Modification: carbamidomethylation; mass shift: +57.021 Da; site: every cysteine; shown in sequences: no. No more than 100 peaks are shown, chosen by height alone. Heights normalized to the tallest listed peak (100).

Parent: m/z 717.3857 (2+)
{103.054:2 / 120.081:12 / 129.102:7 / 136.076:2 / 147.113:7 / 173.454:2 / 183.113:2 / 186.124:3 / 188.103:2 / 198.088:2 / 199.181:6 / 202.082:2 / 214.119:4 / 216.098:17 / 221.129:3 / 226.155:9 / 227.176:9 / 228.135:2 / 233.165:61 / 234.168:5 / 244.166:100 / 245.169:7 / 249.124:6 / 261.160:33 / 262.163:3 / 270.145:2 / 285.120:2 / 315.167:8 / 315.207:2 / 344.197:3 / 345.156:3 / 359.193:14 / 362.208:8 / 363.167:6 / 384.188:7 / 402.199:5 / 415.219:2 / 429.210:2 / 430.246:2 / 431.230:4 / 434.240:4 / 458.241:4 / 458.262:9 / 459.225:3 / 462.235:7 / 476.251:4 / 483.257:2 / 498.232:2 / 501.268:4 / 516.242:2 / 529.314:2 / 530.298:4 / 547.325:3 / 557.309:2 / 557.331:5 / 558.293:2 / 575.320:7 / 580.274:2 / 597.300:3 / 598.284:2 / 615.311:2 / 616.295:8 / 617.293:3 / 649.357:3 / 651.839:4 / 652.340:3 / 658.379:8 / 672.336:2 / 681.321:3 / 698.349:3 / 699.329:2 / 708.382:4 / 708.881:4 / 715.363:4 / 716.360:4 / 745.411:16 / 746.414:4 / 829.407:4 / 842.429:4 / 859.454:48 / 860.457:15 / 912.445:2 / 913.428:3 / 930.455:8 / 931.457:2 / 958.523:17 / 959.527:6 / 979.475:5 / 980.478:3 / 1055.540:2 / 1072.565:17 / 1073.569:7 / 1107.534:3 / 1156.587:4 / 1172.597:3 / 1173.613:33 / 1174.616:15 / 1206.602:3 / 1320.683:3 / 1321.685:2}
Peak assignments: 147.113 -> y1, 244.166 -> y2, 359.193 -> y3, 458.262 -> y4, 557.331 -> y5, 658.379 -> y6, 745.411 -> y7, 859.454 -> y8, 958.523 -> y9, 1072.565 -> y10, 1173.613 -> y11, 1320.683 -> y12, 261.160 -> b2, 362.208 -> b3, 476.251 -> b4, 575.320 -> b5, 129.102 -> y1-H2O, 226.155 -> y2-H2O, 842.429 -> y8-NH3, 1055.540 -> y10-NH3, 1156.587 -> y11-NH3, 651.839 -> y12-H2O^2, 344.197 -> b3-H2O, 458.241 -> b4-H2O, 459.225 -> b4-NH3, 557.309 -> b5-H2O, 558.293 -> b5-NH3, 672.336 -> b6-NH3, 1172.597 -> b11-H2O, 233.165 -> a2, 547.325 -> a5, 708.382 -> p-H2O^2, 708.881 -> p-NH3^2, 186.124 -> int. NV-CO, 188.103 -> int. TN-CO, 198.088 -> int. TN-H2O, 202.082 -> int. NS, 214.119 -> int. NV, 216.098 -> int. TN, 221.129 -> int. FT-CO, 249.124 -> int. FT, 315.167 -> int. TNV, 345.156 -> int. FTN-H2O, 363.167 -> int. FTN, 402.199 -> int. VNST, 415.219 -> int. TVVD, 429.210 -> int. TNVN, 462.235 -> int. FTNV, 120.081 -> immonium F, 234.168 -> a2 13C, 245.169 -> y2 13C, 262.163 -> b2 13C, 652.340 -> y12-H2O^2 13C, 746.414 -> y7 13C, 860.457 -> y8 13C, 959.527 -> y9 13C, 1073.569 -> y10 13C, 1174.616 -> y11 13C, 1321.685 -> y12 13C
Suggested sequence: IFTNVNSTVVDPK
Conf.: near certain
Not ruled out: none found
PTMs: none
Molecular formula: C64H104N16O21
Theoretical neutral mass: 1432.7562 Da
Matched intensity: 82%
Bonds covered: 12 of 12
Precursor neutral mass: 1432.757 Da

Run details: Organisms in this study: Sulfurospirillum multivorans and Sulfurospirillum cavolei NBRC 109482. Sample details: material: cells; extract: crude extract, short SDS gel cleanup. Digestion of the proteins employed trypsin. Acquisition details: instrument Orbitrap Fusion, fragmentation HCD.